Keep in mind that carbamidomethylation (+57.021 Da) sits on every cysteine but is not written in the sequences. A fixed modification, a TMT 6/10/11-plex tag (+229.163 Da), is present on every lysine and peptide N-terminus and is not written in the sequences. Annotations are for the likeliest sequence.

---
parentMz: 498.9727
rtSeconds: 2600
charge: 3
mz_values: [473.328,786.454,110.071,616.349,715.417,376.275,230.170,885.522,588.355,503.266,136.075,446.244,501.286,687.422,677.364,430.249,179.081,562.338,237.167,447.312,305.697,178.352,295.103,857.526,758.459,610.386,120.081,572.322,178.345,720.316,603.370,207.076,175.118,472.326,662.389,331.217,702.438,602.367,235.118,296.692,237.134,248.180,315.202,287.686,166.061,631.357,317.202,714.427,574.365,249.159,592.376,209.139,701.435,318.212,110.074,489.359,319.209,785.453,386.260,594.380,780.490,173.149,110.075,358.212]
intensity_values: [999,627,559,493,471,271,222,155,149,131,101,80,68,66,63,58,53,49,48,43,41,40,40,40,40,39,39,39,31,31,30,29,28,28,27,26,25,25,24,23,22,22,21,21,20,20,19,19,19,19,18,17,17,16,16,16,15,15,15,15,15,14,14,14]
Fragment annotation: 376.275 is y1+ +K; 473.328 is y2+ +P; 237.167 is y2++; 610.386 is y3+ +H; 305.697 is y3++; 780.490 is y5+ +AV; 331.217 is b1+ +T; 446.244 is b2+ +D; 503.266 is b3+ +G; 616.349 is b4+ +L; 715.417 is b5+ +V; 786.454 is b6+ +A; 885.522 is b7+ +V; 592.376 is y3-H2O+; 588.355 is a4+; 687.422 is a5+; 758.459 is a6+; 857.526 is a7+; 209.139 is int. VH-CO; 235.118 is int. HP; 237.134 is int. VH; 110.071 is H immonium; 230.170 is cleaved tag
Putative peptide: TDGLVAVHPK 99%
Mods: only the fixed ones
Formula: C62[13C]8H117N15[15N]2O18
Calculated monoisotopic mass: 1493.8972 Da
Error: -0.6 ppm
Explained intensity: 79%
Bonds covered: 9 of 9
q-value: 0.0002
From protein: ATP-dependent DNA/RNA helicase DHX36 (DHX36, Q9H2U1)
Protein positions: 863-872
Taxon: Homo sapiens
Order taken from the database: none

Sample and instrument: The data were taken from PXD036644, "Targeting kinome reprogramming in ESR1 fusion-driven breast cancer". Species in the dataset: Homo sapiens and Mus musculus. The sample: material: patient-derived xenograft tumor; clinical group: ER-positive breast cancer; fraction: 05. Enzymatic digestion was performed using trypsin. Peptides were fragmented with HCD and the spectra were recorded on LTQ Orbitrap.